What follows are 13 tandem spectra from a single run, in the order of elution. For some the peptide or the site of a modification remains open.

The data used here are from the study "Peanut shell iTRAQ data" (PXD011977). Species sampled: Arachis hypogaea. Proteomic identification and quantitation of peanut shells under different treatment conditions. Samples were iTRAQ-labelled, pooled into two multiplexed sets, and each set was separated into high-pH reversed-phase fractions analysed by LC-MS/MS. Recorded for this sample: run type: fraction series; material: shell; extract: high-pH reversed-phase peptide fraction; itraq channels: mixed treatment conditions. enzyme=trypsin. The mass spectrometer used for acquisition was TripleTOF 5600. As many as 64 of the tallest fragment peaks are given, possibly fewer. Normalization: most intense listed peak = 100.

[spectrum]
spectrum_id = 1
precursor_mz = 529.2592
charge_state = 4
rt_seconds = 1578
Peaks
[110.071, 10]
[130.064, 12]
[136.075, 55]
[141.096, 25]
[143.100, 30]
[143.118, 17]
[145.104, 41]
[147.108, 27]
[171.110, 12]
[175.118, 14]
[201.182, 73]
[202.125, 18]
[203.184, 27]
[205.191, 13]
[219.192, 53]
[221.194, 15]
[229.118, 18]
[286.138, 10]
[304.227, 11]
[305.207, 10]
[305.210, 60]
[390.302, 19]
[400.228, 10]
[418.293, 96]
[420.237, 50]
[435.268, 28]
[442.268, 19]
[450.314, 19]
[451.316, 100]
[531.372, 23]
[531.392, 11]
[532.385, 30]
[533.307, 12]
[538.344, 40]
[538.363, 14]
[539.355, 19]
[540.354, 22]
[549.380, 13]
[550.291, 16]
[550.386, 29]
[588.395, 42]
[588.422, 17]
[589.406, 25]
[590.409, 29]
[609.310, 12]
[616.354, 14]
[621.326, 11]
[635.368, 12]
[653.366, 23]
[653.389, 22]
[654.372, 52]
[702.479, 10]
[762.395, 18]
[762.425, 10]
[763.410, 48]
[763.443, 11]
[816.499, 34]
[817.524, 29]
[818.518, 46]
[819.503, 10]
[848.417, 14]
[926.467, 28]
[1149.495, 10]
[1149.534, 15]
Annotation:
305.210 → whole tag
136.075 → imm Y
435.268 → y3
442.268 → b1
550.291 → y4
1149.534 → b6
848.417 → b4
175.118 → y1
621.326 → y5
110.071 → imm H
Sequence: (+304.21)-HQYDWDAATTAN(+0.98)FLR [medium]
Measured neutral mass: 2113.008 Da

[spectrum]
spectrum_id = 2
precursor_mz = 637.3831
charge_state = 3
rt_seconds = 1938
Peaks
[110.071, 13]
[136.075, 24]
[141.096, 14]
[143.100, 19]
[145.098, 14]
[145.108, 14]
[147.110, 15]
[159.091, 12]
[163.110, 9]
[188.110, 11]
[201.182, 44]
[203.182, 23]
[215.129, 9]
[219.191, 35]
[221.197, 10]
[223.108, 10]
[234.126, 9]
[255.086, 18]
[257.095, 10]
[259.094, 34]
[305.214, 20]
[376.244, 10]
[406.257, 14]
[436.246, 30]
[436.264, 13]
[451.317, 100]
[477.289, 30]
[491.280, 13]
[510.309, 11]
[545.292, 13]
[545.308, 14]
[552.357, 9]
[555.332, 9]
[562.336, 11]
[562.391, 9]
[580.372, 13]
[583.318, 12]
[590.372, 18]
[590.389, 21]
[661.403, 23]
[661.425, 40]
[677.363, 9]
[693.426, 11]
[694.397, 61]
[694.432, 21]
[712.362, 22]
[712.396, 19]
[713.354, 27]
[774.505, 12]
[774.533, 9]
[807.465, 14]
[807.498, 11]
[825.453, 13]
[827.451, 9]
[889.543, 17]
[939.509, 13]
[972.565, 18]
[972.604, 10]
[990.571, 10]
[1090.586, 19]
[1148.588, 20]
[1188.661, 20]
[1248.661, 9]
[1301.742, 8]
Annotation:
451.317 → y1
694.397 → y3
661.425 → b4
477.289 → b2
590.389 → b3
305.214 → whole tag
972.565 → b7-18
889.543 → b6
406.257 → b1
580.372 → y2
774.505 → b5
807.498 → y4
990.571 → b7
562.391 → a3
Sequence: (+304.21)-TAIAIDTILNQ(+0.98)K(+304.21) [fairly high]; alternatively (+304.21)-TAIAIDTILN(+0.98)QK(+304.21) [very low]
PTMs: an iTRAQ 8-plex tag on the N-terminus, deamidation on Q11 and an iTRAQ 8-plex tag on K12
Mass error: -3.7 ppm
Measured neutral mass: 1909.127 Da

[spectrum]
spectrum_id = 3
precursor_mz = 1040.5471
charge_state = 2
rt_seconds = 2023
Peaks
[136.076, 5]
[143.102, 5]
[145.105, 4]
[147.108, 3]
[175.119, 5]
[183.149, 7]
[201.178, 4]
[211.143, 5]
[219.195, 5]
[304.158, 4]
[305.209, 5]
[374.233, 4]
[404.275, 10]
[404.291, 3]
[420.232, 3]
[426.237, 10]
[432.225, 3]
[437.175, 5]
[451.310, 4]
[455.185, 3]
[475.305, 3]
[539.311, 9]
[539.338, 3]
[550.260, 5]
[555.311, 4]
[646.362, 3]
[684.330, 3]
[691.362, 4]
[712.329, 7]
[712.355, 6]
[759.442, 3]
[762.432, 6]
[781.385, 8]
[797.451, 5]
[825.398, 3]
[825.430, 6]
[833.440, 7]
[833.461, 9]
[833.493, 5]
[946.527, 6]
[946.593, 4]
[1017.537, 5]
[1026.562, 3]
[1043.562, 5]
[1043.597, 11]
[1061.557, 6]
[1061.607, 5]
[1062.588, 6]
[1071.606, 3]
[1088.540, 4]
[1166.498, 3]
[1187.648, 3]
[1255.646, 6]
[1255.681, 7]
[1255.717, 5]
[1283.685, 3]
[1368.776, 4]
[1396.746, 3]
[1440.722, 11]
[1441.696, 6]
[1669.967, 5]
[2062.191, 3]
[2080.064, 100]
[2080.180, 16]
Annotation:
1043.597 → y10
1255.681 → y12
712.355 → b3
825.430 → b4
136.076 → imm Y
175.119 → y1
304.158 → y2
1368.776 → y13
555.311 → a2
420.232 → b1
432.225 → y4
646.362 → y6
1026.562 → y10-17
759.442 → y7
Sequence: (+304.21)-N(+0.98)YELPDGQVITIGAER [medium]
Measured neutral mass: 2079.080 Da

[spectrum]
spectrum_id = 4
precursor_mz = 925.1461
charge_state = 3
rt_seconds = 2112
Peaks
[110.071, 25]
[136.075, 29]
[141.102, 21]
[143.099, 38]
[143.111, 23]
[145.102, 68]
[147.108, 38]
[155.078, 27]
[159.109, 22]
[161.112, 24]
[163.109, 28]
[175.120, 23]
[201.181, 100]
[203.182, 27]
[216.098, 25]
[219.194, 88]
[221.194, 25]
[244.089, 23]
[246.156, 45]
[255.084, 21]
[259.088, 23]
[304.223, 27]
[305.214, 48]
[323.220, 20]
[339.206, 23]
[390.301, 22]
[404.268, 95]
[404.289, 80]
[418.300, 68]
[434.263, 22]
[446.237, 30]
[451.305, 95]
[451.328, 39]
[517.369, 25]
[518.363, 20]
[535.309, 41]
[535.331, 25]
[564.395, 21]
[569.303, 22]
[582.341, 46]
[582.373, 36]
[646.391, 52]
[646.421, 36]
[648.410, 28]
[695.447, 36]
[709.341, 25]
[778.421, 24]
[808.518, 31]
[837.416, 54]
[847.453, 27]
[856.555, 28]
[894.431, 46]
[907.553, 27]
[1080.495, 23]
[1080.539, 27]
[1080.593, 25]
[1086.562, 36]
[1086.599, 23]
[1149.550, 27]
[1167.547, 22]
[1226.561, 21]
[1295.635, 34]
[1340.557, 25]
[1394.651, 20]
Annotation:
451.305 → y1
837.416 → b6
582.341 → y2
894.431 → b7
695.447 → y3
808.518 → y4
847.453 → y14^2+
1080.495 → b9
1167.547 → b10
1394.651 → b12
Sequence: (+304.21)-DGSTTAGN(+0.98)ASQVSDGAAAVLLMK(+304.21) [fairly high]
PTMs: an iTRAQ 8-plex tag on the N-terminus, deamidation on N8 and an iTRAQ 8-plex tag on K23
Mass error: -9.4 ppm
Measured neutral mass: 2772.416 Da

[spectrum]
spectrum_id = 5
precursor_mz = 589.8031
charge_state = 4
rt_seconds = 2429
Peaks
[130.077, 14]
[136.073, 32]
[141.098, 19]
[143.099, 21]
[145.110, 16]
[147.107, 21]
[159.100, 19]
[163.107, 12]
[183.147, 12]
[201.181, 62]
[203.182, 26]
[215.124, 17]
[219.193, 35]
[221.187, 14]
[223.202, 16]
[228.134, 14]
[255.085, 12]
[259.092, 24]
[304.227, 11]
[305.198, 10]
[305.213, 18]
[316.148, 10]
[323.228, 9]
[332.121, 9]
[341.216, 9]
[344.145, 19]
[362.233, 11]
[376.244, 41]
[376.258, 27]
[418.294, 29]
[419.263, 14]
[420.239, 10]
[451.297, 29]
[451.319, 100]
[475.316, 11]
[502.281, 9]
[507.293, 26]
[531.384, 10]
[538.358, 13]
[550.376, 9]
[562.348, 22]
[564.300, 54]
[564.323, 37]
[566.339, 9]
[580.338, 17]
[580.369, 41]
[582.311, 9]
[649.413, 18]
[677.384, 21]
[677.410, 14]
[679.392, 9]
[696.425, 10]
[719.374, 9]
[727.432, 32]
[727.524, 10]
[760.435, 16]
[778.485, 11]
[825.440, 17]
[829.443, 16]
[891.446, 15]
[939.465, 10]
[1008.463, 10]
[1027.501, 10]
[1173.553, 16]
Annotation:
451.319 → y1
580.369 → y2
376.244 → b1
727.432 → y3
507.293 → b2
562.348 → y2-18
677.384 → b4
344.145 → internal IN(+0.98)D
305.213 → whole tag
1173.553 → b8
760.435 → b5-64
939.465 → b6
1008.463 → b7-18
Sequence: (+304.21)-AMGIM(+15.99)N(+0.98)SFIN(+0.98)DIFEK(+304.21) [medium]; alternatively (+304.21)-AMGIM(+15.99)N(+0.98)SFINDIFEK(+304.21) picked at isotope +1 [very low]
Measured neutral mass: 2355.183 Da

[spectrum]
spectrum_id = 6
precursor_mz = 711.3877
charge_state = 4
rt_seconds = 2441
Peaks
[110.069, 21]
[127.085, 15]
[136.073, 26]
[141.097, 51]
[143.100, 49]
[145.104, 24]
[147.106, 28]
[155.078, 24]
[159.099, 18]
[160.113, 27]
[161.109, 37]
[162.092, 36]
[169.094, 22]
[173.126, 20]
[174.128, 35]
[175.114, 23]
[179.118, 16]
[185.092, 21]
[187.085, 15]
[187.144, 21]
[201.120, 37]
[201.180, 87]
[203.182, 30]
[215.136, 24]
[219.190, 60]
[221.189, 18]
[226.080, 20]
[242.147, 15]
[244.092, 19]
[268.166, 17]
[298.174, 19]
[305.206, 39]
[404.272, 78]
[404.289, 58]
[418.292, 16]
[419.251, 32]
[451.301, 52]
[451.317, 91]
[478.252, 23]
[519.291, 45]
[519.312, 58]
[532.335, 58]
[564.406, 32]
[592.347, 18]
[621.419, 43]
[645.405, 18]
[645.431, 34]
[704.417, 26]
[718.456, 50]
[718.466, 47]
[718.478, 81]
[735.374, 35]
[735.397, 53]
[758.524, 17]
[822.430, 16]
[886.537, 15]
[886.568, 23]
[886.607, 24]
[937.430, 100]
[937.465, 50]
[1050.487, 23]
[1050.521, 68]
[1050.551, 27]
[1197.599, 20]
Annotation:
937.430 → b6
451.317 → y1
718.478 → y4
1050.521 → b7
519.312 → b2
621.419 → y3
735.374 → b4
564.406 → y2
886.568 → y6
1197.599 → b8
268.166 → internal PGL
822.430 → b5
Sequence: (+304.21)-VDTDSN(+0.98)LFTTITVNEPAPGLK(+304.21) picked at isotope +1 [fairly high]; alternatively (+304.21)-VDTDSN(+0.98)LFTTITVN(+0.98)EPAPGLK(+304.21) [very low]
PTMs: an iTRAQ 8-plex tag on the N-terminus, deamidation on N6 and an iTRAQ 8-plex tag on K21
Measured neutral mass: 2841.522 Da (M+1 peak)

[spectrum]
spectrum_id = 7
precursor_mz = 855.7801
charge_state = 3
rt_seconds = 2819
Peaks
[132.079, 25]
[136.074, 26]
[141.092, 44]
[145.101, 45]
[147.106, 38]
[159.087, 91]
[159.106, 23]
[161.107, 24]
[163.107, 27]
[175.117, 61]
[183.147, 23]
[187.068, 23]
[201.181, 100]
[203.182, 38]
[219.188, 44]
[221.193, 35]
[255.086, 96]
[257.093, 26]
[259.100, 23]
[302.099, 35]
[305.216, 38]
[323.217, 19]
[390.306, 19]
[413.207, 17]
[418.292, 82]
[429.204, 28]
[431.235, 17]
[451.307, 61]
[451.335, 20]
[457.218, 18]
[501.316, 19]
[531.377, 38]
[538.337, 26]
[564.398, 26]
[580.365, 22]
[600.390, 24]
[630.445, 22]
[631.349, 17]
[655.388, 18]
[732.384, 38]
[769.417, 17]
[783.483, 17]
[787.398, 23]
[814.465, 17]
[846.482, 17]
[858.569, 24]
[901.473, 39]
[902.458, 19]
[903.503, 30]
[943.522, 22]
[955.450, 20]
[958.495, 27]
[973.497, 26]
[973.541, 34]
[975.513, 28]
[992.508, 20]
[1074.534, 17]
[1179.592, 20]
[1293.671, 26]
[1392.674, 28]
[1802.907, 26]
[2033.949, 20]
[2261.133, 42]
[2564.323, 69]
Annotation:
418.292 → b1
2564.323 → p
175.117 → y1
531.377 → b2
858.569 → b5
630.445 → b3
943.522 → y8
2033.949 → y18
390.306 → a1
Sequence: (+304.21)-IIVLDEADSMTEDAQNALRR picked at isotope +1 [medium]
Measured neutral mass: 2564.318 Da (M+1 peak)

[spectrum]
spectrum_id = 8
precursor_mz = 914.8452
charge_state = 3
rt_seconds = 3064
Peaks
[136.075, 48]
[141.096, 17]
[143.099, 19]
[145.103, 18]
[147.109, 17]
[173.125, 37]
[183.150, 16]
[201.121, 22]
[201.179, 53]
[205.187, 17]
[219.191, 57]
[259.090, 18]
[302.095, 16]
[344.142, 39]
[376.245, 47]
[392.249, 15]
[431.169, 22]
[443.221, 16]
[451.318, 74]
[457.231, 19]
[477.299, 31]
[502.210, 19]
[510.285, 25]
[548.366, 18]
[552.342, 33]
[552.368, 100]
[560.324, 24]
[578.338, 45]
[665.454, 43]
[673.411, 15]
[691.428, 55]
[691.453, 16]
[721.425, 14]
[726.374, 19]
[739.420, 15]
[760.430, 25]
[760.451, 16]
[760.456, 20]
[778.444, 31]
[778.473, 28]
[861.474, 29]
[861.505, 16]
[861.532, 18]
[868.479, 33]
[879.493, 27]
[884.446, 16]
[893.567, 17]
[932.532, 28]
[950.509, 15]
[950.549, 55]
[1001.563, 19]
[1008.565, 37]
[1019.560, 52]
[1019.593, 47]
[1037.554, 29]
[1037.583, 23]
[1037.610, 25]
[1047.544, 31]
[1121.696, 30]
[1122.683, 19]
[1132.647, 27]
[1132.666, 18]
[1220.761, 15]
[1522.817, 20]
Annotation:
552.368 → y2
451.318 → y1
950.549 → b7
691.428 → b4
1019.560 → b8-18
376.245 → b1
578.338 → b3
665.454 → y3
552.342 → y7-17^2+
477.299 → b2
932.532 → b7-18
778.473 → b5
1132.647 → b9-18
1037.583 → b8
1522.817 → b13
893.567 → y5
760.451 → b5-18
861.505 → b6-18
673.411 → b4-18
Sequence: (+304.21)-ATTLSTASIDDAAVINDLITK(+304.21) picked at isotope +1 [low]; alternatively (+304.21)-ATTLSTASIDDAAVIN(+0.98)DLITK(+304.21) [very low]
Measured neutral mass: 2741.514 Da (M+1 peak)

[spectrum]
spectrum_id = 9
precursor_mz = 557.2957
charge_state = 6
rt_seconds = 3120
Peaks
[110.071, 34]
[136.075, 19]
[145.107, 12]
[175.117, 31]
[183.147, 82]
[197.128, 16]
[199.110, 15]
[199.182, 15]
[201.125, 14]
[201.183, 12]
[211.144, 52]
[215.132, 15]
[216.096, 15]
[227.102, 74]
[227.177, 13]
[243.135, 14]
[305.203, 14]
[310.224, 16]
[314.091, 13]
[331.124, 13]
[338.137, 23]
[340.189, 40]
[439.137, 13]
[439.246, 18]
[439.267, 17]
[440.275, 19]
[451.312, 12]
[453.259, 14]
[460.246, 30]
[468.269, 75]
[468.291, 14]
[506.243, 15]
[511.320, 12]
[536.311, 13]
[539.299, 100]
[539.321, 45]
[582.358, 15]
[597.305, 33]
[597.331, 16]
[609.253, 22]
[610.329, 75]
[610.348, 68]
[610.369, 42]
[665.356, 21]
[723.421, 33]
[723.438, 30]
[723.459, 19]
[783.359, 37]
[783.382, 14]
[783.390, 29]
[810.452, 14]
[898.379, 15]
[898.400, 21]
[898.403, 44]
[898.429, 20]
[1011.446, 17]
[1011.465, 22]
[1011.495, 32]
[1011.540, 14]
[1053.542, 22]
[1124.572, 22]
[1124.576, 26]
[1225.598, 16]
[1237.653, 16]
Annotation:
468.269 → b1
610.329 → y11-18^2+
610.348 → b3
539.321 → b2
110.071 → imm H
597.305 → y5
1011.495 → y9
175.117 → y1
723.438 → b4
460.246 → y4
1053.542 → b7
1124.572 → y10
898.400 → y8
136.075 → imm Y
440.275 → a1
1237.653 → y11
1225.598 → b9
506.243 → y9^2+
582.358 → a3
783.382 → y7
810.452 → b5
331.124 → internal SQD
511.320 → a2
Sequence: (+304.21)-YAAISQDN(+0.98)GLVPIVEPEILLDGEHGIDR [fairly high]
PTMs: an iTRAQ 8-plex tag on the N-terminus and deamidation on N8
Mass error: -1.3 ppm
Measured neutral mass: 3337.731 Da

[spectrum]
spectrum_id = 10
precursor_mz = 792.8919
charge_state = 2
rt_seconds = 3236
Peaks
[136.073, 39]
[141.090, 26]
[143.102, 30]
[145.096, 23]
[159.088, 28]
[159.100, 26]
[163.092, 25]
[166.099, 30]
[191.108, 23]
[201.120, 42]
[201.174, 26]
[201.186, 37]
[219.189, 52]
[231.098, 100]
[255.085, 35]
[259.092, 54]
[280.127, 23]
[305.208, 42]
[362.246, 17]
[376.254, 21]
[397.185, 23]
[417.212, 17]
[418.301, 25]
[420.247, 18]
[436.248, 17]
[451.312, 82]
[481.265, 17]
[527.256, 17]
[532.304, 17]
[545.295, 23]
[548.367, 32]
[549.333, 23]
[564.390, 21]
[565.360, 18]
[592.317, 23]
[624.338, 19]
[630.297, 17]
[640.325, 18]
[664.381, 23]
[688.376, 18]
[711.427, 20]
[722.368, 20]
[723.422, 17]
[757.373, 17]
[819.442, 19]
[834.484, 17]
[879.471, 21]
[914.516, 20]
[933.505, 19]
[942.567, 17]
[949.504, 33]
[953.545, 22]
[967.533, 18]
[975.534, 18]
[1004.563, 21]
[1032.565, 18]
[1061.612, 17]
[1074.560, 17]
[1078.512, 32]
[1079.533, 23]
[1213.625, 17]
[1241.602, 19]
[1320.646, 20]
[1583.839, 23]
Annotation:
231.098 → y2
136.073 → imm Y
949.504 → b6
418.301 → b1
664.381 → b3
549.333 → b2
1241.602 → b8
834.484 → b5
Sequence: (+304.21)-LMDAVDEYIPD [high]
PTMs: an iTRAQ 8-plex tag on the N-terminus
Mass error: -0.2 ppm
Measured neutral mass: 1583.769 Da

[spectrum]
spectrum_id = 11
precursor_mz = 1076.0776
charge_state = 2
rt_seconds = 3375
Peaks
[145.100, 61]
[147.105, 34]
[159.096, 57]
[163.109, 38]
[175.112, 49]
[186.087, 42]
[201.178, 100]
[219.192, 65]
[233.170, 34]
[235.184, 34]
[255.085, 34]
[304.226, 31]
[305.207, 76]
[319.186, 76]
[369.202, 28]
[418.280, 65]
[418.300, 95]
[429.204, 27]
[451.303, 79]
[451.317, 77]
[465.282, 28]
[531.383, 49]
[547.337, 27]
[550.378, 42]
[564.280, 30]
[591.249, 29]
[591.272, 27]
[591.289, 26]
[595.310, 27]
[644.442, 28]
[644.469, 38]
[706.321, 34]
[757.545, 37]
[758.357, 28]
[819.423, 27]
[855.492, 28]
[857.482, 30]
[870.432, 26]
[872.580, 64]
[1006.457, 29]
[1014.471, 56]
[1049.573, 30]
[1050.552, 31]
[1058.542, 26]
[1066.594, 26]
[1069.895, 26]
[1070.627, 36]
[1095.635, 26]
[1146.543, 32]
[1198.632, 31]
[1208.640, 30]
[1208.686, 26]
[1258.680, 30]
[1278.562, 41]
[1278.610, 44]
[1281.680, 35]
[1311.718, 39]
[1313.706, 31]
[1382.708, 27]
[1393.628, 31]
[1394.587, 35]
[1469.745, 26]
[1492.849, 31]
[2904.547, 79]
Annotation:
418.300 → b1
872.580 → b5
531.383 → b2
1278.562 → y12
644.469 → b3
757.545 → b4
1393.628 → y13
591.272 → y5
1066.594 → p-18^2+
Sequence: (+304.21)-ILLLDEATSALDAESER picked at isotope +1 [fairly high]
PTMs: an iTRAQ 8-plex tag on the N-terminus
Measured neutral mass: 2150.141 Da (M+1 peak)

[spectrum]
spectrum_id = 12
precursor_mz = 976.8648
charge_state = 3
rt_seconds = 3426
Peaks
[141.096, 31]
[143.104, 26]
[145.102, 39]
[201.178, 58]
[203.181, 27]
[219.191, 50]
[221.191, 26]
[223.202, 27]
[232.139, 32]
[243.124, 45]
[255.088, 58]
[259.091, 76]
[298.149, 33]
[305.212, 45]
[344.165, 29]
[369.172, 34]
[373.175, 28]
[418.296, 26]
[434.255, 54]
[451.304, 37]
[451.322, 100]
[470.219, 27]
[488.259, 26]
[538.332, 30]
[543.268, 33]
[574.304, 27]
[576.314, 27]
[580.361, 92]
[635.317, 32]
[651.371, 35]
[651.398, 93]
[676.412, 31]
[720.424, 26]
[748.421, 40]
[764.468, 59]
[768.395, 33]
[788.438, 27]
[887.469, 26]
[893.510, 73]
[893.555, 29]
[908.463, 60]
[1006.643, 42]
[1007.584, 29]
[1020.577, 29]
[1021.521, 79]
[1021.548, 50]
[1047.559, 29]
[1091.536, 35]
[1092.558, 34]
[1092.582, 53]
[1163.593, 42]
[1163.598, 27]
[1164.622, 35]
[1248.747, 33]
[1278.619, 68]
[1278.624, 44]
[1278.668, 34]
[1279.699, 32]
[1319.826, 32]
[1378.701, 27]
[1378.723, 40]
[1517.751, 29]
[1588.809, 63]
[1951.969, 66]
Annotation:
451.322 → y1
651.398 → y3
580.361 → y2
1021.521 → b6
893.510 → y5
1588.809 → b13-18
908.463 → b5
764.468 → y4
434.255 → b1
305.212 → whole tag
1278.624 → b9
748.421 → b4
1092.558 → b7
1248.747 → y8
1517.751 → b12-18
1163.598 → b8
720.424 → a4
Sequence: (+304.21)-ESNLC(+57.02)LAADVGTAAELLEIAEK(+304.21) picked at isotope +3 [high]
PTMs: an iTRAQ 8-plex tag on the N-terminus, carbamidomethylation on C5 and an iTRAQ 8-plex tag on K22
Measured neutral mass: 2927.573 Da (M+3 peak)

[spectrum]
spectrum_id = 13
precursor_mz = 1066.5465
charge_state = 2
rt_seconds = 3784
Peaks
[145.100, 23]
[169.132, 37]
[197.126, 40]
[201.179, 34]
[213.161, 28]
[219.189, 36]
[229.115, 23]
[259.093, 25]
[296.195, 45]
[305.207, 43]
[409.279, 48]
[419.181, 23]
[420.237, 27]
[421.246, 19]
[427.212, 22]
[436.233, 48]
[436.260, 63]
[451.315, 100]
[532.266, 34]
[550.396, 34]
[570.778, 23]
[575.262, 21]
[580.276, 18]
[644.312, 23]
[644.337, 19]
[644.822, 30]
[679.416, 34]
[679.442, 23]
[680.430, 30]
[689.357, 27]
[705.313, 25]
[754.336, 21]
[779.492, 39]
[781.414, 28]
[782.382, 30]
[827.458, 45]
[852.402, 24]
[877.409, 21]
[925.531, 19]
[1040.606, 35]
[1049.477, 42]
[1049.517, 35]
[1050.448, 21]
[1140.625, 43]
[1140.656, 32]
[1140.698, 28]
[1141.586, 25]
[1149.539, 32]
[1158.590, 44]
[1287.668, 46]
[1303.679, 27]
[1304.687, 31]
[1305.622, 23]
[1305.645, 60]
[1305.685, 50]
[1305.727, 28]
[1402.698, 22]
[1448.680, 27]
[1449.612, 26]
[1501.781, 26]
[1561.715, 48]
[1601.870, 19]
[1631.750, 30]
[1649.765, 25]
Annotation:
436.260 → b1
827.458 → y8
1158.590 → b7
532.266 → y5
1501.781 → b10
419.181 → y4
Sequence: (+304.21)-MPTFFETFPVVLIDGD [fairly high]
PTMs: an iTRAQ 8-plex tag on the N-terminus
Mass error: -3.3 ppm
Measured neutral mass: 2131.078 Da